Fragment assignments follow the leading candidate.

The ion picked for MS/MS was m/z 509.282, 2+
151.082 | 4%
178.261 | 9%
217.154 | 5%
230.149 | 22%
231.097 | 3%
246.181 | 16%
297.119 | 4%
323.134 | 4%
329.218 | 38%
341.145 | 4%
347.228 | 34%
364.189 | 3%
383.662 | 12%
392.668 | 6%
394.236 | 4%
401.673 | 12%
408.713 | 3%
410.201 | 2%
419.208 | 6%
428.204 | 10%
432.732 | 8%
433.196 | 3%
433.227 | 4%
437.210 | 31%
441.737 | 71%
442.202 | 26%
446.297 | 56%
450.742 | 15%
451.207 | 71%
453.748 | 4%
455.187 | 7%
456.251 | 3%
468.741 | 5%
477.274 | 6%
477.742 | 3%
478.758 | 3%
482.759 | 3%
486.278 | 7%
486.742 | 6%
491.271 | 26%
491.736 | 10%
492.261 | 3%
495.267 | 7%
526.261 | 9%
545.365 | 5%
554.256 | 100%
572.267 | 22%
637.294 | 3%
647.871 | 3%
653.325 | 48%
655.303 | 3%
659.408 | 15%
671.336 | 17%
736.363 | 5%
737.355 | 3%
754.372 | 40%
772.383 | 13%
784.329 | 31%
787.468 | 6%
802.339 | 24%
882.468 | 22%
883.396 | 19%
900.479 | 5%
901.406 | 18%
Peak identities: 246.181 (y2+); 347.228 (y3+); 446.297 (y4+); 545.365 (y5+); 659.408 (y6+); 787.468 (y7+); 394.236 (y7++); 231.097 (b2+); 572.267 (b5+); 671.336 (b6+); 772.383 (b7+); 900.479 (b8+); 450.742 (b8++); 329.218 (y3-H2O+); 341.145 (b3-H2O+); 455.187 (b4-H2O+); 554.256 (b5-H2O+); 653.325 (b6-H2O+); 754.372 (b7-H2O+); 882.468 (b8-H2O+); 441.737 (b8-H2O++); 230.149 (internal TK)
Proposed peptide: ETQNVVTKV - confident, 99%
Elemental formula: C43H76N12O16
Explained intensity: 57%
Bond coverage: 7 of 8
Protein: Coiled-coil domain-containing protein 43 (CCDC43, Q96MW1)
Observed mass: 1016.549 Da
Probably mixed in: ETSHVTM[Oxidation]VV, 2+, precursor 509.75. Ions: 217.154 (y2+); 364.189 (y3+); 655.303 (b6+); 802.339 (b7+); 901.406 (b8+)

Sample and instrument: The biological material was derived from Homo sapiens. Recorded for this sample: material: brain tumor tissue; clinical group: medulloblastoma; extract: HLA class I immunoprecipitation (W6/32). Enzyme: none (no digestion step). Tandem mass spectra were obtained on Orbitrap Fusion Lumos by means of CID fragmentation.